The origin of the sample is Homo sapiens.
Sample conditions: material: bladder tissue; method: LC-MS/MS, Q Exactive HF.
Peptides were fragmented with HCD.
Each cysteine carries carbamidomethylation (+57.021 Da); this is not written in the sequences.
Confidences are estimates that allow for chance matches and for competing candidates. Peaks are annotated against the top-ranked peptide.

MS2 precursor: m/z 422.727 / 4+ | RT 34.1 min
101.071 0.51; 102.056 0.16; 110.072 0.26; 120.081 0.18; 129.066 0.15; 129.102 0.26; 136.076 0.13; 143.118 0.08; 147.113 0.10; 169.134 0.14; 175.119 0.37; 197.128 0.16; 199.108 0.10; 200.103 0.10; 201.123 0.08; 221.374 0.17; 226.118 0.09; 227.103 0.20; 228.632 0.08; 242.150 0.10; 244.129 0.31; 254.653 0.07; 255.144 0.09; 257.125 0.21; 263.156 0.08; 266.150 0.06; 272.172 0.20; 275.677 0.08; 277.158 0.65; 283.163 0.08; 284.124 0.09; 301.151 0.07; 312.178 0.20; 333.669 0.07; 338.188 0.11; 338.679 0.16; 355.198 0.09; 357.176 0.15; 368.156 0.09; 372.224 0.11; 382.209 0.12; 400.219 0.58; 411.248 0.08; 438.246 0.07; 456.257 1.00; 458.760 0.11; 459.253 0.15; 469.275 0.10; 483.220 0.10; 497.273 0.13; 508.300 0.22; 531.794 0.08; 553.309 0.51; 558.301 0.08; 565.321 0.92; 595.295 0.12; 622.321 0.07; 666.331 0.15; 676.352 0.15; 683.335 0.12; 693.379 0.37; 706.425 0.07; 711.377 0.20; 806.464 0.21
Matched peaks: 175.119 = y1 +R, 312.178 = y2 +H, 411.248 = y3 +V, 508.300 = y4 +P, 254.653 = y4²⁺, 565.321 = y5 +G, 283.163 = y5²⁺, 693.379 = y6 +Q, 806.464 = y7 +L, 531.794 = y10²⁺ +GAQ, 244.129 = b2 +KD, 301.151 = b3 +G, 400.219 = b4 +V, 497.273 = b5 +P, 683.335 = b7 +EG, 676.352 = y6-NH3, 338.679 = y6-NH3²⁺, 459.253 = y8-NH3²⁺, 226.118 = b2-H2O, 227.103 = b2-NH3, 284.124 = b3-NH3, 382.209 = b4-H2O, 372.224 = a4, 469.275 = a5, 129.066 = GA internal, 169.134 = VP-CO internal, 197.128 = VP internal, 200.103 = AQ internal, 242.150 = QL internal, 257.125 = GAQ internal, 483.220 = PEGAQ internal, 101.071 = imm. Q, 102.056 = imm. E, 110.072 = imm. H
Match: KDGVPEGAQLQGPVHR - very high, 99%
Molecular formula: C72H118N24O23 | Calculated mass: 1686.8802 Da | Matched intensity: 57% | Protein's organism: Homo sapiens | Neutral mass: 1686.879 Da
Likely also present: LDQPVSAPPSPR, charge 3, m/z 421.89; its peaks: 272.172 = y2, 357.176 = b3, 456.257 = y4, 553.309 = y5, 711.377 = y7